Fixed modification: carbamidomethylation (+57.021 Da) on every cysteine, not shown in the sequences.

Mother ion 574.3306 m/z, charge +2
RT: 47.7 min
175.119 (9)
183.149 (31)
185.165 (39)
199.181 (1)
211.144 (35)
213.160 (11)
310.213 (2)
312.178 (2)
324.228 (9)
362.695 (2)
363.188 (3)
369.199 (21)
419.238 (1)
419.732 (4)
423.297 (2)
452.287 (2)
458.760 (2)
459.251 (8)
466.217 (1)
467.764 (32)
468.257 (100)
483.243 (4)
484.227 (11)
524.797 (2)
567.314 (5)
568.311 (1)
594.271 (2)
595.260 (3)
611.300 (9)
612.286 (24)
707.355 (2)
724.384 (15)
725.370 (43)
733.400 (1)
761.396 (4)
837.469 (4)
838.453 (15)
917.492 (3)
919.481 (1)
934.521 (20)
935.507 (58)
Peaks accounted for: y1+ 175.119 | y2+ 312.178 | y3+ 369.199 | y4+ 484.227 | y5+ 612.286 | y6+ 725.370 | y6++ 363.188 | y7+ 838.453 | y7++ 419.732 | y8+ 935.507 | y8++ 468.257 | y9++ 524.797 | b2+ 213.160 | b3+ 310.213 | b4+ 423.297 | y4-H2O+ 466.217 | y5-NH3+ 595.260 | a2+ 185.165 | IP-CO internal 183.149 | IP internal 211.144 | IPL internal 324.228 | PLIQ internal 452.287 | PLIQN[+0.9840] internal 567.314
ID: VIPLIQN[+0.9840]GHR
Match probability: 0.90
Next best: VIPLIQ[+0.9840]NGHR - 0.05
Mods: deamidation on N7; Chemical formula: C51H86N16O14; Precursor error: -3.7 ppm; Matched intensity: 79%; Cleavages seen: 9 of 9; Source protein: G-patch domain and KOW motifs-containing protein (GPKOW, Q92917); Protein positions: 70-79; Organism: Homo sapiens; Neutral mass: 1146.647 Da; Order not shown by the fragments: none

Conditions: The material is from Homo sapiens. Precursor fragmentation: HCD.